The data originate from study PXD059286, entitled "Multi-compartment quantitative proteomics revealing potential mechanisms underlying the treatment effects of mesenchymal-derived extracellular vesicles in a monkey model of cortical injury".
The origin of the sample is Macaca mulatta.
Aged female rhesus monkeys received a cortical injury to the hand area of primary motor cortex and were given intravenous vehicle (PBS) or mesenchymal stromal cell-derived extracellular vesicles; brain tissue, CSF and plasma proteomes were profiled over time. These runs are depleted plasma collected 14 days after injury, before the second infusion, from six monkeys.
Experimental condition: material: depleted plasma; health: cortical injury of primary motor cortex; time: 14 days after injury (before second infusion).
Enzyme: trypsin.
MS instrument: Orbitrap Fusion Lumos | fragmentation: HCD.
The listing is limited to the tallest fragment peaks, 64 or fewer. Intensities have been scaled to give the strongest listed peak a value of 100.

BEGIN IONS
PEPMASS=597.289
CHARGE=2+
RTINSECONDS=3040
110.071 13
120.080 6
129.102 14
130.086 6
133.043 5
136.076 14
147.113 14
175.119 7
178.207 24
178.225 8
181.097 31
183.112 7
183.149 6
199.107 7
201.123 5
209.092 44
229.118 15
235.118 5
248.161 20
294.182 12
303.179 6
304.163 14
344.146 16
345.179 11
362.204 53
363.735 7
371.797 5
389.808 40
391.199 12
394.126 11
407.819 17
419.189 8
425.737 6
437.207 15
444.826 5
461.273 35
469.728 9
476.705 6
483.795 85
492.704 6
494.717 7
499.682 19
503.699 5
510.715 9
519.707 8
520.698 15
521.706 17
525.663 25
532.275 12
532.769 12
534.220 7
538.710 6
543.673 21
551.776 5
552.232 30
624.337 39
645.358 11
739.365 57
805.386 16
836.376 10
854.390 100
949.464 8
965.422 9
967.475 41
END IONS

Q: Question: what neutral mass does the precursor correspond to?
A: 1192.563 Da, from (m/z − 1.00728) × 2.

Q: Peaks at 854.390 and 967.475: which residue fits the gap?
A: With a residue mass of 113.084, leucine or isoleucine (L/I) matches the gap of 113.085.

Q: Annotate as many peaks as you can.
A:
854.39,y7
739.37,y6
362.20,y3
209.09,b2-H2O
967.48,y8
624.34,y5
461.27,y4
552.23,b5-H2O
248.16,y2
344.15,LDD internal
229.12,LD internal
437.21,b4-H2O
136.08,imm. Y
147.11,y1
129.10,y1-H2O
532.77,y9++
345.18,y3-NH3
394.13,DDY internal
836.38,y7-H2O
949.46,y8-H2O
419.19,y7-NH3++
199.11,a2
130.09,y1-NH3
201.12,LD-CO internal

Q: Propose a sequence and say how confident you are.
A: EPLDDYVNTK
Reliability: 0.99
Competing matches: none

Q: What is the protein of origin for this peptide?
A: Plasminogen (PLG, P12545), residues 20 to 29.

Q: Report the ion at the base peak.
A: m/z 854.390 is y7: the last 7 residues (DDYVNTK), charge 1+.